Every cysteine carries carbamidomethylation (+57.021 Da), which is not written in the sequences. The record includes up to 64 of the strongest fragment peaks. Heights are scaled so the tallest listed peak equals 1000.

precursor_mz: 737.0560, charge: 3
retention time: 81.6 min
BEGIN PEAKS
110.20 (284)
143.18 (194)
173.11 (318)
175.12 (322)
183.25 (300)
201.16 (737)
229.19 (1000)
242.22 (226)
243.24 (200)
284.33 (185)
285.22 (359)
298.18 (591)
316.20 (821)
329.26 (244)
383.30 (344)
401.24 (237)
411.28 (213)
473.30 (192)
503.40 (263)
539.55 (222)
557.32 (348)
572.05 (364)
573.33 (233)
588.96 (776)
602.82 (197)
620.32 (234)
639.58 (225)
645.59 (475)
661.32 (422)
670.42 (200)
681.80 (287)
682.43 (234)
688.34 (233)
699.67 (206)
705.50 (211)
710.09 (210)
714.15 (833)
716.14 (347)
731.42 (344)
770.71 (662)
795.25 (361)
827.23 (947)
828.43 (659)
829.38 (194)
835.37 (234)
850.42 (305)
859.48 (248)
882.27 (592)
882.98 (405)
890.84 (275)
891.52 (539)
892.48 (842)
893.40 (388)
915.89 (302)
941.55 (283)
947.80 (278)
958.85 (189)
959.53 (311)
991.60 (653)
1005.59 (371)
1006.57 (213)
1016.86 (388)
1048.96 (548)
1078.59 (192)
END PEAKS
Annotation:
  175.12 y1 +R
  473.30 y4 +ANI
  620.32 y5 +M[Oxidation]
  835.37 y7 +SQ
  892.48 y8 +G
  1005.59 y9 +L
  503.40 y9 2+
  572.05 y10 2+ +H
  645.59 y11 2+ +F
  714.15 y12 2+ +H
  770.71 y13 2+ +L
  827.23 y14 2+ +L
  890.84 y15 2+ +Q
  947.80 y16 2+ +L
  661.32 y17 3+ +S
  1048.96 y18 2+ +D
  699.67 y18 3+
  229.19 b2 +LD
  316.20 b3 +S
  557.32 b5 +LQ
  670.42 b6 +L
  602.82 b10 2+
  688.34 b12 2+ +LG
  298.18 b3-H2O
  411.28 b4-H2O
  201.16 a2
  401.24 a4
  110.20 imm. H
  893.40 y8 isotope
  1006.57 y9 isotope
Putative IDs:
#1 LDSLQLLHFHLGSQM[Oxidation]ANIR: 0.50
#2 LDSIQLLHFHLGSQM[Oxidation]ANIR: 0.50
Mass alone cannot separate the I and L versions.

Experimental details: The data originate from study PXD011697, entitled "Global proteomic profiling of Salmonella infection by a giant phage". Conditions of this sample: organism: Salmonella enterica serovar Typhimurium; material: cells; medium: M9CA medium with glucose. The proteins underwent trypsin digestion. Instrument for these spectra: Orbitrap Fusion Lumos. Fragment m/z values are accurate only to about 0.5.